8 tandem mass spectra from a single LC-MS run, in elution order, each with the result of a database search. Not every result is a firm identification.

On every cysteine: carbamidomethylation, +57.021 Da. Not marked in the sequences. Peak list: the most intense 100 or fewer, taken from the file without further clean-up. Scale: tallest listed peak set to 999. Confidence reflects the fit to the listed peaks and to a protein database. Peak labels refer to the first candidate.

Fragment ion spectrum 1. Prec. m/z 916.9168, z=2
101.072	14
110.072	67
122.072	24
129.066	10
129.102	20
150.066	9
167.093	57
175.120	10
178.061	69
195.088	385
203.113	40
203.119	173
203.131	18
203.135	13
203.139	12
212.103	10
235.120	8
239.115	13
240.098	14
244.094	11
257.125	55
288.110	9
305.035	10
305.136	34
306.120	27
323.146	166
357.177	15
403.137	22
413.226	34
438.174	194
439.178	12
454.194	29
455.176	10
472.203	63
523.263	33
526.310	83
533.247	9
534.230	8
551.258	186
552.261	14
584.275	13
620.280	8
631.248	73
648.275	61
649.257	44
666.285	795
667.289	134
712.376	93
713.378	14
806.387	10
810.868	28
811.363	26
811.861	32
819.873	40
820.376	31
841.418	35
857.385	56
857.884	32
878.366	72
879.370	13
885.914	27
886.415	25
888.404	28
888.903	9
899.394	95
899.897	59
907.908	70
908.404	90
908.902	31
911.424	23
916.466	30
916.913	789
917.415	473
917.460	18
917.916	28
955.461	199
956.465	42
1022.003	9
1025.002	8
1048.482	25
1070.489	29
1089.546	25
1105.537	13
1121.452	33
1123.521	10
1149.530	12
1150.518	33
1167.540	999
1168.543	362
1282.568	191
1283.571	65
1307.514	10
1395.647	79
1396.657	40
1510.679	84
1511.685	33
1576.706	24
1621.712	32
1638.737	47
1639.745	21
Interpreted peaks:
| m/z | ion |
|---|---|
| 1167.540 | y10 |
| 666.285 | b6 |
| 916.913 | precursor++ |
| 917.415 | precursor++ isotope |
| 195.088 | b2 |
| 1168.543 | y10 isotope |
| 955.461 | y8 |
| 438.174 | b4 |
| 1282.568 | y11 |
| 551.258 | b5 |
| 323.146 | b3 |
| 667.289 | b6 isotope |
| 712.376 | y6 |
| 908.404 | precursor-NH3++ |
| 1510.679 | y13 |
| 526.310 | y4 |
| 1395.647 | y12 |
| 878.366 | b8 |
| 907.908 | precursor-H2O++ |
| 110.072 | immonium H |
| 1283.571 | y11 isotope |
| 472.203 | int. QDLD |
| 648.275 | b6-H2O |
| 167.093 | a2 |
| 857.385 | b15++ |
| 257.125 | y2 |
| 1638.737 | y14 |
| 649.257 | b6-NH3 |
| 956.465 | y8 isotope |
| 1396.657 | y12 isotope |
| 819.873 | y14++ |
| 841.418 | y7 |
| 413.226 | y3 |
| 305.136 | b3-H2O |
| 523.263 | a5 |
| 1150.518 | y10-NH3 |
| 1511.685 | y13 isotope |
| 1121.452 | b10 |
| 1621.712 | y14-NH3 |
| 811.861 | y14-H2O++ 2nd isotope |
| 857.884 | b15++ isotope |
| 820.376 | y14++ isotope |
| 908.902 | precursor-NH3++ isotope |
| 1070.489 | y9 |
| 810.868 | y14-H2O++ |
| 888.404 | y15++ |
| 917.916 | precursor++ 2nd isotope |
| 306.120 | b3-NH3 |
| 811.363 | y14-H2O++ isotope |
| 1576.706 | b14 |
| 1639.745 | y14 isotope |
| 357.177 | int. QDL |
| 713.378 | y6 isotope |
| 101.072 | immonium Q |
| 552.261 | b5 isotope |
| 239.115 | y2-H2O |
| 584.275 | y10++ |
| 879.370 | b8 isotope |
| 1149.530 | y10-H2O |
| 439.178 | b4 isotope |
| 244.094 | int. QD |
| 1307.514 | b12 |
| 888.903 | y15++ isotope |
| 533.247 | b5-H2O |
| 534.230 | b5-NH3 |
Peptide call: GHQDLDPDNEGELRHT
Posterior probability: 99%

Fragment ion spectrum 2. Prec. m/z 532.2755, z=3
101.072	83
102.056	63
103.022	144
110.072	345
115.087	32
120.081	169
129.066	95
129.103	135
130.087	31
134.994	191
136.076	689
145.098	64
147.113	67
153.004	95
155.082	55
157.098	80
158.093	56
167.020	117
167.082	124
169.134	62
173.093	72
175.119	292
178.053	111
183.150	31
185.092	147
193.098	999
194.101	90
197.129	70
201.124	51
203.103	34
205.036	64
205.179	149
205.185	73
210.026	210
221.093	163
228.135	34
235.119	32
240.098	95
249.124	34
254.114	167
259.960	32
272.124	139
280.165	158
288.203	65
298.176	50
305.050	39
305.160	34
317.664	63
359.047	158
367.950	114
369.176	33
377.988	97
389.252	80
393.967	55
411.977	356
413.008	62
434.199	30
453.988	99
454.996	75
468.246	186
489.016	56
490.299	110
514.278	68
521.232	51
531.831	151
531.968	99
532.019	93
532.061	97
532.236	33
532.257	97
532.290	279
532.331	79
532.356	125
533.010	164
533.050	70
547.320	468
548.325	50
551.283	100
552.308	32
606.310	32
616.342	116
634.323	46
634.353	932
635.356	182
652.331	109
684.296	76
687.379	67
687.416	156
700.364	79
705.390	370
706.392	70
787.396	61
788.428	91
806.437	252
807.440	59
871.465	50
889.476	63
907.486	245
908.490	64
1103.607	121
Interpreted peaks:
| m/z | ion |
|---|---|
| 193.098 | a2 |
| 634.353 | y6 |
| 136.076 | immonium Y |
| 547.320 | y5 |
| 705.390 | y7 |
| 175.119 | y1 |
| 806.437 | y8 |
| 907.486 | y9 |
| 468.246 | int. PSSPV |
| 635.356 | y6 isotope |
| 254.114 | int. PSS-H2O |
| 221.093 | b2 |
| 280.165 | int. PVT-H2O |
| 185.092 | int. PS |
| 272.124 | int. PSS |
| 167.082 | int. PS-H2O |
| 1103.607 | y11 |
| 616.342 | y6-H2O |
| 490.299 | y4 |
| 788.428 | y8-H2O |
| 194.101 | a2 isotope |
| 389.252 | y3 |
| 157.098 | int. PS-CO |
| 173.093 | int. TA |
| 706.392 | y7 isotope |
| 197.129 | int. PV |
| 687.379 | y7-H2O |
| 288.203 | y2 |
| 145.098 | int. TA-CO |
| 908.490 | y9 isotope |
| 889.476 | y9-H2O |
| 169.134 | int. PV-CO |
| 807.440 | y8 isotope |
| 158.093 | y1-NH3 |
| 155.082 | int. TA-H2O |
| 201.124 | int. VT |
| 548.325 | y5 isotope |
| 298.176 | int. PVT |
| 203.103 | int. TT |
| 369.176 | int. PSSP |
| 552.308 | y11++ |
Peptide call: GYPSSPVTTASGTTLR
Posterior probability: 99%

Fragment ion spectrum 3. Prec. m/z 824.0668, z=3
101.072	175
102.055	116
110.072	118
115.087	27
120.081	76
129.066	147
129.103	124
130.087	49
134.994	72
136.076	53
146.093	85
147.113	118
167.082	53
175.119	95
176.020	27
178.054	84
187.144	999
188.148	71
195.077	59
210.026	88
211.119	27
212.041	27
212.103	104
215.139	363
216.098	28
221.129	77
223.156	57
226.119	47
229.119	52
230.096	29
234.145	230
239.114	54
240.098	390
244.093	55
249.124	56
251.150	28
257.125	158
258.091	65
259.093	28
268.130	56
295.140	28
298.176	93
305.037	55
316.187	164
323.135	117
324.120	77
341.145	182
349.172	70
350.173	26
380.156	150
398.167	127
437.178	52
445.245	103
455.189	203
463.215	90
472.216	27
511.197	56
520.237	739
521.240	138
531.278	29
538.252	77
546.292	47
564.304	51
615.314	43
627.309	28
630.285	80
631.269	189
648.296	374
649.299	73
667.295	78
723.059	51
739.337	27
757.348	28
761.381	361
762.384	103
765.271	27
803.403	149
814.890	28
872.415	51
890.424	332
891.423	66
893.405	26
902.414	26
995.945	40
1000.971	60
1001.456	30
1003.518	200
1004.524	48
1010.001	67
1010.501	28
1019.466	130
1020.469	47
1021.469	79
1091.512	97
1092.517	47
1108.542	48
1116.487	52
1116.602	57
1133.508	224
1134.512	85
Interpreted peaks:
| m/z | ion |
|---|---|
| 520.237 | y5 |
| 648.296 | y6 |
| 761.381 | y7 |
| 890.424 | y8 |
| 234.145 | y2 |
| 1133.508 | y10 |
| 455.189 | b4-NH3 |
| 631.269 | y6-NH3 |
| 101.072 | immonium Q |
| 316.187 | int. TIT |
| 521.240 | y5 isotope |
| 1019.466 | y9 |
| 129.103 | y1-H2O |
| 147.113 | y1 |
| 102.055 | immonium E |
| 762.384 | y7 isotope |
| 298.176 | int. TIT-H2O |
| 463.215 | y4 |
| 1134.512 | y10 isotope |
| 630.285 | y6-H2O |
| 120.081 | immonium F |
| 649.299 | y6 isotope |
| 349.172 | y3 |
| 891.423 | y8 isotope |
| 1116.487 | y10-NH3 |
| 872.415 | y8-H2O |
| 130.087 | y1-NH3 |
| 1020.469 | y9 isotope |
| 1001.456 | y9-H2O |
| 472.216 | b4 |
| 350.173 | int. TFT |
Peptide call: ADQ(deam)RTITFTSSKNEELQGNDSK
Posterior probability: 45%
Not ruled out: ADQRTITFTSSKNEELQGNDSK isolated at M+1 (prob. 40%); ADQR(cit)TITFTSSKNEELQGNDSK (prob. 15%)

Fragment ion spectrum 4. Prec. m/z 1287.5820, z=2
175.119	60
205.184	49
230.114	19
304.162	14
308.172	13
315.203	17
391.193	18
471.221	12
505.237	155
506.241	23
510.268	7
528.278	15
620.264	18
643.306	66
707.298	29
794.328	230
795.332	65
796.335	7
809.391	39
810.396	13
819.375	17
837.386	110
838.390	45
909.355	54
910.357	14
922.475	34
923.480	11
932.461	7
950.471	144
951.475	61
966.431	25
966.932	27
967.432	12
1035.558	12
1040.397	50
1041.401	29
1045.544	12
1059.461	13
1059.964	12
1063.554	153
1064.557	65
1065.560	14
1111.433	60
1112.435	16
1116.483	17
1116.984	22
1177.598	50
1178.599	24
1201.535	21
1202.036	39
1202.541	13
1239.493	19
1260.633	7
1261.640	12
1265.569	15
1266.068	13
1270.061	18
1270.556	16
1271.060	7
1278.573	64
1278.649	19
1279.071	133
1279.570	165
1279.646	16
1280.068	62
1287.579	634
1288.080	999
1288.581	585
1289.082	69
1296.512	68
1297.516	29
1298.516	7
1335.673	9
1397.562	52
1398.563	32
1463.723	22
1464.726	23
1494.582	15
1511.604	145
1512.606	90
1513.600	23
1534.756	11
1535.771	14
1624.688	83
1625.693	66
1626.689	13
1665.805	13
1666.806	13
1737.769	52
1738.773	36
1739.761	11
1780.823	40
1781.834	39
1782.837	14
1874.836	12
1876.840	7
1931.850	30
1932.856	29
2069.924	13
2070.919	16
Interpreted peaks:
| m/z | ion |
|---|---|
| 1288.080 | precursor++ isotope |
| 1287.579 | precursor++ |
| 1288.581 | precursor++ 2nd isotope |
| 794.328 | y7 |
| 1279.570 | precursor-NH3++ isotope |
| 505.237 | y4 |
| 1063.554 | b11 |
| 1511.604 | y14 |
| 950.471 | b10 |
| 1279.071 | precursor-NH3++ |
| 837.386 | b9 |
| 1512.606 | y14 isotope |
| 1624.688 | y15 |
| 1289.082 | precursor++ 3rd isotope |
| 1296.512 | y12 |
| 1625.693 | y15 isotope |
| 643.306 | b7 |
| 795.332 | y7 isotope |
| 1064.557 | b11 isotope |
| 1278.573 | precursor-H2O++ |
| 1280.068 | precursor-NH3++ 2nd isotope |
| 951.475 | b10 isotope |
| 175.119 | y1 |
| 1111.433 | y10 |
| 909.355 | y8 |
| 1737.769 | y16 |
| 1397.562 | y13 |
| 1040.397 | y9 |
| 1177.598 | b12 |
| 838.390 | b9 isotope |
| 1780.823 | b18 |
| 809.391 | a9 |
| 1781.834 | b18 isotope |
| 1202.036 | y23++ isotope |
| 1738.773 | y16 isotope |
| 922.475 | a10 |
| 1398.563 | y13 isotope |
| 1931.850 | y18 |
| 707.298 | y6 |
| 1932.856 | y18 isotope |
| 1041.401 | y9 isotope |
| 1297.516 | y12 isotope |
| 966.932 | y18++ isotope |
| 966.431 | y18++ |
| 1178.599 | b12 isotope |
| 506.241 | y4 isotope |
| 1513.600 | y14 2nd isotope |
| 1464.726 | b15 isotope |
| 1463.723 | b15 |
| 1116.984 | y21++ isotope |
| 1201.535 | y23++ |
| 230.114 | b3 |
| 1239.493 | y11 |
| 1278.649 | b13 |
| 391.193 | y3 |
| 620.264 | y5 |
| 1116.483 | y21++ |
| 819.375 | b9-H2O |
| 2070.919 | b21 isotope |
| 1279.646 | b13 isotope |
| 1112.435 | y10 isotope |
| 1494.582 | y14-NH3 |
| 528.278 | b6 |
| 1782.837 | b18 2nd isotope |
| 1535.771 | b16 isotope |
| 1065.560 | b11 2nd isotope |
| 304.162 | y2 |
| 910.357 | y8 isotope |
| 1626.689 | y15 2nd isotope |
| 1666.806 | b17 isotope |
| 2069.924 | b21 |
| 308.172 | int. GHL |
| 810.396 | a9 isotope |
| 1202.541 | y23++ 2nd isotope |
| 1665.805 | b17 |
| 1059.461 | y20++ |
| 1874.836 | y17 |
| 967.432 | y18++ 2nd isotope |
| 1045.544 | b11-H2O |
| 1035.558 | a11 |
| 1059.964 | y20++ isotope |
| 923.480 | a10 isotope |
| 1534.756 | b16 |
| 1335.673 | b14 |
| 1260.633 | b13-H2O |
| 796.335 | y7 2nd isotope |
| 510.268 | b6-H2O |
| 932.461 | b10-H2O |
| 1298.516 | y12 2nd isotope |
Peptide call: TAGINADGHLINTGQAMDSSDNSER
Posterior probability: 99%

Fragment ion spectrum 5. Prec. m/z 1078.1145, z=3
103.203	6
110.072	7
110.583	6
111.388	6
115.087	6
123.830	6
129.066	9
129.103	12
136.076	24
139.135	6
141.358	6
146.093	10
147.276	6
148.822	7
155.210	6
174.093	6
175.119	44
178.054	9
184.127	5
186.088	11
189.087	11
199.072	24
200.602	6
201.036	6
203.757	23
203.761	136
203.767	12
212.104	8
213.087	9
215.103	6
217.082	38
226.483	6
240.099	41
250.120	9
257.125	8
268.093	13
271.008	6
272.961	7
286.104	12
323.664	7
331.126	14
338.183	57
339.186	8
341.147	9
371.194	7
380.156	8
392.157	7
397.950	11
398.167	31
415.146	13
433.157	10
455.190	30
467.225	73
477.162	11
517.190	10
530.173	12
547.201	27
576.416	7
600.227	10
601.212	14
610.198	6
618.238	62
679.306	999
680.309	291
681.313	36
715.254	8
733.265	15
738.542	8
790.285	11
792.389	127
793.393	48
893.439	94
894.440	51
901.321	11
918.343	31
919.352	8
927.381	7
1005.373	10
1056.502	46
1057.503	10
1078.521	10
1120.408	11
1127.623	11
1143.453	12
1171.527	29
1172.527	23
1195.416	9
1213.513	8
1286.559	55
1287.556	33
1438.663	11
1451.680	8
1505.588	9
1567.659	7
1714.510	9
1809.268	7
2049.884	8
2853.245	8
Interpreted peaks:
| m/z | ion |
|---|---|
| 679.306 | y5 |
| 680.309 | y5 isotope |
| 792.389 | y6 |
| 893.439 | y7 |
| 467.225 | y3 |
| 338.183 | y2 |
| 1286.559 | y10 |
| 894.440 | y7 isotope |
| 793.393 | y6 isotope |
| 1056.502 | y8 |
| 175.119 | y1 |
| 217.082 | int. DT |
| 681.313 | y5 2nd isotope |
| 1287.556 | y10 isotope |
| 1171.527 | y9 |
| 199.072 | int. DT-H2O |
| 136.076 | immonium Y |
| 1172.527 | y9 isotope |
| 331.126 | int. SEN |
| 189.087 | int. TS |
| 186.088 | int. NA |
| 1057.503 | y8 isotope |
| 433.157 | int. DTSE |
| 213.087 | b2 |
| 339.186 | y2 isotope |
Peptide call: DPN(deam)KDTSENADGQSDENKDDYTIPDEYR
Posterior probability: 25%
Not ruled out: DPNKDTSENADGQSDEN(deam)KDDYTIPDEYR (prob. 20%); DPNKDTSEN(deam)ADGQSDENKDDYTIPDEYR (prob. 20%); DPNKDTSENADGQ(deam)SDENKDDYTIPDEYR (prob. 20%)
Positional isomers that this scan does not fully resolve.

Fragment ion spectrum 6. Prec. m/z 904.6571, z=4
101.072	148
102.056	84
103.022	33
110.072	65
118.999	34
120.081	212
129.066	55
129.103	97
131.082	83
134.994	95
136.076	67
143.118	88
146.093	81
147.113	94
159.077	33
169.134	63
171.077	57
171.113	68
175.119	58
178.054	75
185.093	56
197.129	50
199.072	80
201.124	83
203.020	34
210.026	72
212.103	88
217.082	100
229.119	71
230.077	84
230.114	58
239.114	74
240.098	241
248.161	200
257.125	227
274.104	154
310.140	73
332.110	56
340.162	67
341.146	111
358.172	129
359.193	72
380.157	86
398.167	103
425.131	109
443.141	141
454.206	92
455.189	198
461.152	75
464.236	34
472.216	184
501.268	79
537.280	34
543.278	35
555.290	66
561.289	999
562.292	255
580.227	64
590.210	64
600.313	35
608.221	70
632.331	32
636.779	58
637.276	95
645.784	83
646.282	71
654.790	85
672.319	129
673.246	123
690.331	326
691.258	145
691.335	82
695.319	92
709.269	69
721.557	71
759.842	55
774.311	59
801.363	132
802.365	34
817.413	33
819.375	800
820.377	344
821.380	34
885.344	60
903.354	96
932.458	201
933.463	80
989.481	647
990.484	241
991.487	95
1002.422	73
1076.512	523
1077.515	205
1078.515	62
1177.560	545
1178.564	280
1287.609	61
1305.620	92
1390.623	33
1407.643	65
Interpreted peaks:
| m/z | ion |
|---|---|
| 561.289 | y5 |
| 819.375 | y7 |
| 989.481 | y9 |
| 1177.560 | y11 |
| 1076.512 | y10 |
| 820.377 | y7 isotope |
| 690.331 | y6 |
| 1178.564 | y11 isotope |
| 562.292 | y5 isotope |
| 990.484 | y9 isotope |
| 120.081 | immonium F |
| 1077.515 | y10 isotope |
| 932.458 | y8 |
| 248.161 | y2 |
| 101.072 | immonium Q |
| 801.363 | y7-H2O |
| 672.319 | y6-H2O |
| 217.082 | int. SE |
| 129.103 | y1-H2O |
| 991.487 | y9 2nd isotope |
| 147.113 | y1 |
| 1305.620 | y12 |
| 143.118 | int. GI-CO |
| 212.103 | int. QT-H2O |
| 230.077 | int. DN |
| 102.056 | a1 |
| 201.124 | int. VE-CO |
| 691.335 | y6 isotope |
| 933.463 | y8 isotope |
| 199.072 | int. SE-H2O |
| 461.152 | int. EDSE |
| 359.193 | y3-H2O |
| 229.119 | int. VE |
| 171.113 | int. GI |
| 1078.515 | y10 2nd isotope |
| 1287.609 | y12-H2O |
| 230.114 | int. QT |
| 185.093 | int. PS |
| 332.110 | int. EDS |
| 543.278 | y5-H2O |
| 802.365 | y7-H2O isotope |
| 821.380 | y7 2nd isotope |
| 464.236 | y4 |
| 1390.623 | b25-NH3++ |
Peptide call: ETLKEDSEFTKVEMDN(deam)LDNAQTSGIEEPSETK
Posterior probability: 45%
Not ruled out: ETLKEDSEFTKVEMDNLDN(deam)AQTSGIEEPSETK (prob. 25%); ETLKEDSEFTKVEMDNLDNAQTSGIEEPSETK isolated at M+1 (prob. 20%)

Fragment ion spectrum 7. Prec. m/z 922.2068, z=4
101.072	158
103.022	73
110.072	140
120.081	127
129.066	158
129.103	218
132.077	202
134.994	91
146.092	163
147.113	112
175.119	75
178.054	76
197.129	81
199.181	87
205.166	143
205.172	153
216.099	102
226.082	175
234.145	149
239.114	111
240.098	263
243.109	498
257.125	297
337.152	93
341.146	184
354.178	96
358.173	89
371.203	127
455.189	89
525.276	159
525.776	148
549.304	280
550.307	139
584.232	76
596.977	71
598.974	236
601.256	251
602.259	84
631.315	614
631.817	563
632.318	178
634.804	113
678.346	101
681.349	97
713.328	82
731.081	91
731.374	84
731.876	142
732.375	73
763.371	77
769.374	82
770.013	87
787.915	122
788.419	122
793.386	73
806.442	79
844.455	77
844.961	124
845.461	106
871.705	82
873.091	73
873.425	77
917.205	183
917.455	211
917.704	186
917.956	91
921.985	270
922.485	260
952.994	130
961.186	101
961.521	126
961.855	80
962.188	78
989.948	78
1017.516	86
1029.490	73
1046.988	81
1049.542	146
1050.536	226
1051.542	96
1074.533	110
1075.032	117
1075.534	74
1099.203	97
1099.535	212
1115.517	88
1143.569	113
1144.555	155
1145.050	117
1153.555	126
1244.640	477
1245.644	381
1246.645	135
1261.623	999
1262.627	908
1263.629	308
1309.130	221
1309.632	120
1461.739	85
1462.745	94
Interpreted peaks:
| m/z | ion |
|---|---|
| 1261.623 | y11 |
| 1262.627 | y11 isotope |
| 631.315 | y11++ |
| 631.817 | y11++ isotope |
| 1263.629 | y11 2nd isotope |
| 549.304 | y5 |
| 129.103 | y1-H2O |
| 341.146 | int. PEN |
| 632.318 | y11++ 2nd isotope |
| 525.276 | y9++ |
| 101.072 | immonium Q |
| 234.145 | y2 |
| 525.776 | y9++ isotope |
| 1049.542 | y9 |
| 731.876 | y13++ isotope |
| 550.307 | y5 isotope |
| 371.203 | int. NQK |
| 120.081 | immonium F |
| 844.961 | y15++ isotope |
| 788.419 | y14++ isotope |
| 787.915 | y14++ |
| 1075.032 | y19++ isotope |
| 147.113 | y1 |
| 1074.533 | y19++ |
| 845.461 | y15++ 2nd isotope |
| 678.346 | y6 |
| 1462.745 | y13 isotope |
| 1461.739 | y13 |
| 731.374 | y13++ |
| 713.328 | int. PDGWKE |
| 806.442 | y7 |
| 844.455 | y15++ |
| 584.232 | int. PENQD |
| 1075.534 | y19++ 2nd isotope |
| 732.375 | y13++ 2nd isotope |
Peptide call: (ac)-EFRNQKPKPENQDESELLTVPDGWKEPAFSK
Posterior probability: 85%

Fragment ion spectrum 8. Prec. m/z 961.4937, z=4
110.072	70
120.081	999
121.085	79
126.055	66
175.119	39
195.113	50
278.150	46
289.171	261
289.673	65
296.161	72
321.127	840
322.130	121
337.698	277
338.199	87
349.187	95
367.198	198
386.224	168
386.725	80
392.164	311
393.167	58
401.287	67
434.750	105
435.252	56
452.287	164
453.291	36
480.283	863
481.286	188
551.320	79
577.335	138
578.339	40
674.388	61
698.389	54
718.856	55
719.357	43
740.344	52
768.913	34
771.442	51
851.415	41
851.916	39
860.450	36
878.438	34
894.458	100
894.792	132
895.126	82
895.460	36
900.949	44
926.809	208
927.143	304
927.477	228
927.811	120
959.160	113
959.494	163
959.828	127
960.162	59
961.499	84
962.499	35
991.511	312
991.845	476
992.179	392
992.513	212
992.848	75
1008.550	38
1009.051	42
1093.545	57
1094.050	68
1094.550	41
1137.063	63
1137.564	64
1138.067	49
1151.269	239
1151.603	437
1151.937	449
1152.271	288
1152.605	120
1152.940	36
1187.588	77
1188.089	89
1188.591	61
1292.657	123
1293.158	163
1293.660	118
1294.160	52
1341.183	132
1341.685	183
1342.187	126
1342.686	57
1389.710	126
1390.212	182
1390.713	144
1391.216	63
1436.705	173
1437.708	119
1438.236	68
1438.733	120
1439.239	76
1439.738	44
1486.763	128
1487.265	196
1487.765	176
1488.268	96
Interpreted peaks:
| m/z | ion |
|---|---|
| 120.081 | immonium F |
| 480.283 | int. PPTAL |
| 321.127 | b2 |
| 991.845 | y29+++ isotope |
| 1151.937 | y34+++ 2nd isotope |
| 1151.603 | y34+++ isotope |
| 992.179 | y29+++ 2nd isotope |
| 991.511 | y29+++ |
| 392.164 | b3 |
| 927.143 | y27+++ isotope |
| 1152.271 | y34+++ 3rd isotope |
| 1151.269 | y34+++ |
| 927.477 | y27+++ 2nd isotope |
| 992.513 | y29+++ 3rd isotope |
| 926.809 | y27+++ |
| 367.198 | int. APPT |
| 1487.265 | y29++ isotope |
| 481.286 | int. PPTAL isotope |
| 1341.685 | y26++ isotope |
| 1390.212 | y27++ isotope |
| 1487.765 | y29++ 2nd isotope |
| 1436.705 | y13 |
| 1293.158 | y25++ isotope |
| 959.494 | y28+++ isotope |
| 1390.713 | y27++ 2nd isotope |
| 577.335 | int. PPTALP |
| 1341.183 | y26++ |
| 894.792 | y26+++ isotope |
| 1486.763 | y29++ |
| 959.828 | y28+++ 2nd isotope |
| 1342.187 | y26++ 2nd isotope |
| 1389.710 | y27++ |
| 1292.657 | y25++ |
| 322.130 | b2 isotope |
| 927.811 | y27+++ 3rd isotope |
| 1438.733 | y28++ isotope |
| 1437.708 | y13 isotope |
| 1293.660 | y25++ 2nd isotope |
| 959.160 | y28+++ |
| 894.458 | y26+++ |
| 1488.268 | y29++ 3rd isotope |
| 1188.089 | y23++ isotope |
| 961.499 | precursor++++ |
| 895.126 | y26+++ 2nd isotope |
| 121.085 | immonium F isotope |
| 1187.588 | y23++ |
| 1439.239 | y28++ 2nd isotope |
| 296.161 | int. PPT |
| 110.072 | immonium H |
| 1438.236 | y28++ |
| 1094.050 | y21++ isotope |
| 401.287 | y3 |
| 1137.564 | y22++ isotope |
| 1391.216 | y27++ 3rd isotope |
| 1137.063 | y22++ |
| 1188.591 | y23++ 2nd isotope |
| 960.162 | y28+++ 3rd isotope |
| 393.167 | b3 isotope |
| 1093.545 | y21++ |
| 1342.686 | y26++ 3rd isotope |
| 718.856 | y13++ |
| 740.344 | b7-H2O |
| 1294.160 | y25++ 3rd isotope |
| 195.113 | int. PP |
| 1138.067 | y22++ 2nd isotope |
| 278.150 | int. PPT-H2O |
| 900.949 | y17++ |
| 1439.738 | y28++ 3rd isotope |
| 719.357 | y13++ isotope |
| 851.415 | y16++ |
| 1094.550 | y21++ 2nd isotope |
| 578.339 | int. PPTALP isotope |
| 175.119 | y1 |
| 851.916 | y16++ isotope |
| 895.460 | y26+++ 3rd isotope |
| 860.450 | y7 |
Peptide call: (ac)-MFAPPTALPPPPPLTSGSLQVAGHPAGSTYSEQDILR
Posterior probability: 99%

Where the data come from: This one is from Homo sapiens. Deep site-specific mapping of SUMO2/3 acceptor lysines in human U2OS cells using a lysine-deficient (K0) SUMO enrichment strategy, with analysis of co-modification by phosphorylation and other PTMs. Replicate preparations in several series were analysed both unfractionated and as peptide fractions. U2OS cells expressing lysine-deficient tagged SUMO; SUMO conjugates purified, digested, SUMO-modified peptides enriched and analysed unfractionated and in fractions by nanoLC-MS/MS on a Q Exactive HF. Sample details: strain: U2OS; material: cells; method: Q Exactive HF. Fragmentation by HCD.